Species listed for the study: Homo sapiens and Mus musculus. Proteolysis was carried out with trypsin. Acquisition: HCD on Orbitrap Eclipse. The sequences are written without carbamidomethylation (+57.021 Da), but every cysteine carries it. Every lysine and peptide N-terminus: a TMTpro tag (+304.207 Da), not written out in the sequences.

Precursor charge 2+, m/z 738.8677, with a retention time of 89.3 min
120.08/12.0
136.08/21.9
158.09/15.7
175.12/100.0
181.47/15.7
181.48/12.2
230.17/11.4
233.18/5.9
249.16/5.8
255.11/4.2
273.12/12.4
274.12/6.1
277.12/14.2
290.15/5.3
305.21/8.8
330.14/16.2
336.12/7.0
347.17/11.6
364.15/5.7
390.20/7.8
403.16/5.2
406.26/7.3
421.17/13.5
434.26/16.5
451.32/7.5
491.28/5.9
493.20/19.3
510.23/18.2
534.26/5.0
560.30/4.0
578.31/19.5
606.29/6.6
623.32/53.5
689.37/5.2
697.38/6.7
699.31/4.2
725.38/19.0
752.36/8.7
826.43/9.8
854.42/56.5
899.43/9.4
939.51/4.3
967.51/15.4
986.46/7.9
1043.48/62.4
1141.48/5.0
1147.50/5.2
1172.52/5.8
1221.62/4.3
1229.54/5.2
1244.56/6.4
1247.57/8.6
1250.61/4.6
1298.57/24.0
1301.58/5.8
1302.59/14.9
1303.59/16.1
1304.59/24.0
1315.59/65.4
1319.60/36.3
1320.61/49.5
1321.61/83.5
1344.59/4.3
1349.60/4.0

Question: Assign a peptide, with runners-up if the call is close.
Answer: EGSFELYGDR (99%)

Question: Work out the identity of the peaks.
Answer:
175.12 → y1+
290.15 → y2+
347.17 → y3+
510.23 → y4+
623.32 → y5+
752.36 → y6+
899.43 → y7+
986.46 → y8+
1043.48 → y9+
434.26 → b1+
491.28 → b2+
578.31 → b3+
725.38 → b4+
854.42 → b5+
967.51 → b6+
158.09 → y1-NH3+
273.12 → y2-NH3+
330.14 → y3-NH3+
493.20 → y4-NH3+
606.29 → y5-NH3+
560.30 → b3-H2O+
406.26 → a1+
697.38 → a4+
826.43 → a5+
939.51 → a6+
277.12 → internal-FE
336.12 → internal-YGD
364.15 → internal-SFE
390.20 → internal-FEL
421.17 → internal-GSFE
120.08 → immonium F
136.08 → immonium Y
305.21 → tag ion

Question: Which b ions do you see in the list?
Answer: b1, b2, b3, b4, b5 and b6.

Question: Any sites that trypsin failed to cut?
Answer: The peptide contains none.

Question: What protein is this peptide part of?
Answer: Protein OSCP1 (OSCP1, Q8WVF1, Homo sapiens), residues 243 to 252 (shared; other genes: 1).

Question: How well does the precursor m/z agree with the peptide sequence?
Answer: The error is -0.6 ppm relative to the theoretical m/z of 738.8681.